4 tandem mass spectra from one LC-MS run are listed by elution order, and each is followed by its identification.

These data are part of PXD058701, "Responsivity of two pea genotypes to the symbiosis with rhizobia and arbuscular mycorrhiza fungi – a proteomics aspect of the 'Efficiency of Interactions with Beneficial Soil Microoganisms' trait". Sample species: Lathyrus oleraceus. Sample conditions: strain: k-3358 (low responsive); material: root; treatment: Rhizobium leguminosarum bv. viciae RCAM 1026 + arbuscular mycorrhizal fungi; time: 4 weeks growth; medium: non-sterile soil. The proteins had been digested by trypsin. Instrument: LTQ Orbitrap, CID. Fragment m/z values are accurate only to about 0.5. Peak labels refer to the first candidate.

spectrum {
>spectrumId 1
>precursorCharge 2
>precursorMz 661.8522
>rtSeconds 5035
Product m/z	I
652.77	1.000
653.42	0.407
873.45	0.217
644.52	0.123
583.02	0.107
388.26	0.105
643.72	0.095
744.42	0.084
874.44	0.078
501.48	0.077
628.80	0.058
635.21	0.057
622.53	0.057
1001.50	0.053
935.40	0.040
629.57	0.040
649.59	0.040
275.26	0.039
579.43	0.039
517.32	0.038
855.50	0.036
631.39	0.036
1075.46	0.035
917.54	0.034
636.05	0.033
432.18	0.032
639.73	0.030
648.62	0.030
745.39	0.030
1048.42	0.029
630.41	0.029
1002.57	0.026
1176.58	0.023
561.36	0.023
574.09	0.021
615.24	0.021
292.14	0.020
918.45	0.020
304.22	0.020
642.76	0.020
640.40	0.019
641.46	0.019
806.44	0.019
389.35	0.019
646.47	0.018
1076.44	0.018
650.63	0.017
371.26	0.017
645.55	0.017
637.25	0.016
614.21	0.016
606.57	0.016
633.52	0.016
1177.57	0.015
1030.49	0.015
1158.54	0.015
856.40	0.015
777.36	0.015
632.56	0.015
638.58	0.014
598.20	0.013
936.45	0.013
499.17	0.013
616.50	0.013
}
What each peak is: 275.26 is y3 +GAK | 388.26 is y4 +I | 517.32 is y5 +E | 744.42 is y7 +NI | 873.45 is y8 +E | 1001.50 is y9 +K | 501.48 is y9 2+ | 583.02 is y10 2+ +Y | 806.44 is b7 | 935.40 is b8 +E | 1048.42 is b9 +I | 1176.58 is b11 +GA | 855.50 is y8-H2O | 432.18 is b4-H2O | 561.36 is b5-H2O | 917.54 is b8-H2O | 652.77 is p-H2O 2+ | 389.35 is y4 M+1 | 745.39 is y7 M+1 | 874.44 is y8 M+1 | 936.45 is b8 M+1 | 1002.57 is y9 M+1 | 1177.57 is b11 M+1
Plausible peptides: {"GTYKENIEIGAK": "99%"}
Cleavages seen: 8 of 11; Organism: Pisum sativum; Measured neutral mass: 1321.690 Da

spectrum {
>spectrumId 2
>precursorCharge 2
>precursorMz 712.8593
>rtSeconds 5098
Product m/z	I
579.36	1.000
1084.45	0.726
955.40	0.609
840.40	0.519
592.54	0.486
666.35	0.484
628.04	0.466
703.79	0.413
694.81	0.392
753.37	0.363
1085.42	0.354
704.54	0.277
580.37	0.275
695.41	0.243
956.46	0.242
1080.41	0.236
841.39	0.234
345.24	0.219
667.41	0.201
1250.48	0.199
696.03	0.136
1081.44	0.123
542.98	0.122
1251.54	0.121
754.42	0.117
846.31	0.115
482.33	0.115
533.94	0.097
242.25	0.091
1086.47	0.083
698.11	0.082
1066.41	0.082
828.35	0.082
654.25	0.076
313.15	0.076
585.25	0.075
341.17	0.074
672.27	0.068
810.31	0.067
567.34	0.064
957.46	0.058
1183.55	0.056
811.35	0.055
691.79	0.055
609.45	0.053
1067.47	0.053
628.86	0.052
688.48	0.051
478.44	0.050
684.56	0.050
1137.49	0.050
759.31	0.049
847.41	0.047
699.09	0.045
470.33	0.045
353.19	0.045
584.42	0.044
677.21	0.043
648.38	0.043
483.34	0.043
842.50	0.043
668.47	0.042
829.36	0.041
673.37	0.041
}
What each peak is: 345.24 is y3 +GLR | 482.33 is y4 +H | 579.36 is y5 +P | 666.35 is y6 +S | 753.37 is y7 +S | 840.40 is y8 +S | 955.40 is y9 +D | 478.44 is y9 2+ | 1084.45 is y10 +E | 542.98 is y10 2+ | 1183.55 is y11 +V | 592.54 is y11 2+ | 628.04 is y12 2+ +A | 684.56 is y13 2+ +L | 242.25 is b3 +GLA | 341.17 is b4 +V | 470.33 is b5 +E | 585.25 is b6 +D | 672.27 is b7 +S | 759.31 is b8 +S | 846.31 is b9 +S | 1080.41 is b11 +PH | 1137.49 is b12 +G | 1250.48 is b13 +L | 648.38 is y6-H2O | 1066.41 is y10-H2O | 533.94 is y10-H2O 2+ | 567.34 is b6-H2O | 654.25 is b7-H2O | 828.35 is b9-H2O | 313.15 is a4 | 703.79 is p-H2O 2+ | 483.34 is y4 M+1 | 580.37 is y5 M+1 | 667.41 is y6 M+1 | 754.42 is y7 M+1 | 841.39 is y8 M+1 | 847.41 is b9 M+1 | 956.46 is y9 M+1 | 1081.44 is b11 M+1 | 1085.42 is y10 M+1 | 1251.54 is b13 M+1
Plausible peptides: {"GLAVEDSSSPHGLR": "99%"}
Cleavages seen: 13 of 13; Measured neutral mass: 1423.704 Da

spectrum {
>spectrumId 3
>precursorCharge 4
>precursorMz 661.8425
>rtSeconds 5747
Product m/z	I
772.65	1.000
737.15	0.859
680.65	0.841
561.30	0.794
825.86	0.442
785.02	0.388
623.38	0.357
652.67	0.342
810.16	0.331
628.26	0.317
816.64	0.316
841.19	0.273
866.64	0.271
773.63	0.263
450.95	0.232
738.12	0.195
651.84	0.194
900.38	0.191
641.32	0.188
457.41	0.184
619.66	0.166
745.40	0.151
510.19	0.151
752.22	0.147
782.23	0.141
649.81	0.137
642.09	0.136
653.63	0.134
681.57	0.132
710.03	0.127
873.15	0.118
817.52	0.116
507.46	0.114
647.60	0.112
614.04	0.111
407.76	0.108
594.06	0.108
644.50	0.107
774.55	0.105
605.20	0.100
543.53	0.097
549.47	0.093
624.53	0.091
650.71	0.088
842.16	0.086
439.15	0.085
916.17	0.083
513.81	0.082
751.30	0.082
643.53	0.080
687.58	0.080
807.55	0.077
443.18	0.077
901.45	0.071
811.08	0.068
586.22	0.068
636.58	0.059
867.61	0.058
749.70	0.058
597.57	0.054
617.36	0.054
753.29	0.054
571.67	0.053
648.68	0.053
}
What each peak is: 900.38 is y7 | 636.58 is y10 2+ +EEI | 710.03 is y11 2+ +F | 810.16 is y13 2+ +AE | 866.64 is y14 2+ +I | 916.17 is y15 2+ +V | 825.86 is y20 3+ | 407.76 is b7 2+ | 457.41 is b8 2+ +V | 513.81 is b9 2+ +I | 614.04 is b11 2+ +AE | 687.58 is b12 2+ +F | 752.22 is b13 2+ +E | 816.64 is b14 2+ +E | 873.15 is b15 2+ +I | 807.55 is b14-H2O 2+ | 549.47 is b10 2+ or b5 | 901.45 is y7 M+1
Plausible peptides: {"GILQHHQVIAEFEEIPEENRQK": "99%"}
Cleavages seen: 9 of 21; Measured neutral mass: 2643.341 Da

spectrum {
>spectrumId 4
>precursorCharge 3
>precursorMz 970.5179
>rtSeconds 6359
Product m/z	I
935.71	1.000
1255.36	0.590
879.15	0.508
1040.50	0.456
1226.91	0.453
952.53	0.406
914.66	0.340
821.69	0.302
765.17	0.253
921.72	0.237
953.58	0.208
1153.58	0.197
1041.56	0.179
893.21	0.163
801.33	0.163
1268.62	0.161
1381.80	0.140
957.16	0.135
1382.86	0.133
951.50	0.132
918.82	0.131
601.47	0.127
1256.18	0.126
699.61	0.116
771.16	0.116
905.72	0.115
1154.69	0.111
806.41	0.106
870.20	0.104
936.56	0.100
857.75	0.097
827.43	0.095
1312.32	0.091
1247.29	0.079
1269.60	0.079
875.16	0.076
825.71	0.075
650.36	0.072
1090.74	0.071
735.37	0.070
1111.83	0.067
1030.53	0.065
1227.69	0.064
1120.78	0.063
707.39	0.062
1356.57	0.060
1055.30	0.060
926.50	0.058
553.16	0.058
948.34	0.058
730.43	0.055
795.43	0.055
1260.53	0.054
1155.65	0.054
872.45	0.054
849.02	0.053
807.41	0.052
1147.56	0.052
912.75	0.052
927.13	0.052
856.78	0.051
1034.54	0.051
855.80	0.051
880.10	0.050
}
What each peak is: 601.47 is y6 | 730.43 is y7 +E | 801.33 is y8 +A | 872.45 is y9 +A | 1040.50 is y11 +AP | 1153.58 is y12 +I | 1268.62 is y13 +D | 1381.80 is y14 +L | 1120.78 is y21 2+ | 1226.91 is y23 2+ +PD | 1255.36 is y24 2+ +G | 918.82 is y26 3+ +ML | 1034.54 is b10 | 1147.56 is b11 +I | 1260.53 is b12 +L | 699.61 is b13 2+ +H | 765.17 is b14 2+ +M | 821.69 is b15 2+ +L | 879.15 is b16 2+ +D | 935.71 is b17 2+ +I | 1090.74 is b21 2+ | 1247.29 is b24 2+ +EAL | 952.53 is y10-NH3 | 951.50 is y10-H2O or y27 3+ | 953.58 is y10-NH3 M+1 | 1041.56 is y11 M+1 | 1154.69 is y12 M+1 | 1269.60 is y13 M+1 | 1382.86 is y14 M+1
Plausible peptides: {"GVMLGPDQHVILHMLDIAPAAEALNGVK": "99%"}
Cleavages seen: 17 of 27; Organism: Pisum sativum; Measured neutral mass: 2908.532 Da